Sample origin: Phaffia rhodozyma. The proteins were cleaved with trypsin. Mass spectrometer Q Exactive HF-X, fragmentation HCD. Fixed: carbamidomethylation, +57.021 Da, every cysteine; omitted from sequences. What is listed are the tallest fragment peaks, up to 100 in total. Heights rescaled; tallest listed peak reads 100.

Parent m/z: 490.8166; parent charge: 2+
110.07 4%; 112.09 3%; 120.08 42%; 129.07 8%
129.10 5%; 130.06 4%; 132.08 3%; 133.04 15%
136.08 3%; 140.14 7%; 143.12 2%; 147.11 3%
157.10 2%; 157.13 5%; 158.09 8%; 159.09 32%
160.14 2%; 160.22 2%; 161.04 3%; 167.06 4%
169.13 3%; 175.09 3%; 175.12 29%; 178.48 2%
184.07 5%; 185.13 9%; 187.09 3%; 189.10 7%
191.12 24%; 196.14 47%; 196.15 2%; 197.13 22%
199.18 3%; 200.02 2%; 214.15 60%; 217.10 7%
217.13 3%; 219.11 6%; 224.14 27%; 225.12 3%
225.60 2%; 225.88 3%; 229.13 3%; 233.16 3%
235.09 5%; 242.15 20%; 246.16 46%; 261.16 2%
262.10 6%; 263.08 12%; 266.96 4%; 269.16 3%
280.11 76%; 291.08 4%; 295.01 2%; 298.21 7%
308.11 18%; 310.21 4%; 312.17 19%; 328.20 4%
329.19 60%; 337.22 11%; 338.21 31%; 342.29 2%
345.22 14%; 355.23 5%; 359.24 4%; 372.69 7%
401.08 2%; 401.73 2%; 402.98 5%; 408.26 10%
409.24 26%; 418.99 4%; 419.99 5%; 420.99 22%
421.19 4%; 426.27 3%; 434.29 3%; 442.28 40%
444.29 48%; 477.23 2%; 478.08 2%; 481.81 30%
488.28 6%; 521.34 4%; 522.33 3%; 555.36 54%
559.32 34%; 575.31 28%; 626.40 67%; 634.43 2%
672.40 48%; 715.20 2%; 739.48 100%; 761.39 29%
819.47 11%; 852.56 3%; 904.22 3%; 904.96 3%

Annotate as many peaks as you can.
175.12,y1 +R
329.19,y3 +PG
442.28,y4 +I
555.36,y5 +L
626.40,y6 +A
739.48,y7 +L
852.56,y8 +I
242.15,b2 +QI
355.23,b3 +L
426.27,b4 +A
158.09,y1-NH3
312.17,y3-NH3
224.14,b2-H2O
225.12,b2-NH3
337.22,b3-H2O
338.21,b3-NH3
408.26,b4-H2O
409.24,b4-NH3
521.34,b5-H2O
522.33,b5-NH3
634.43,b6-H2O
214.15,a2
481.81,p-H2O²⁺
157.13,internal LA-CO
185.13,internal LA
298.21,internal ILA
112.09,imm. R-NH3

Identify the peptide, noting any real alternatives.
QILALIPGR
Confidence: almost certain, 99%
Likely co-fragmented peptide: CFLDVGLR [z=2] - b2 308.11, y3 345.22, b3 421.19, y4 444.29, y5 559.32, y6 672.40, y7 819.47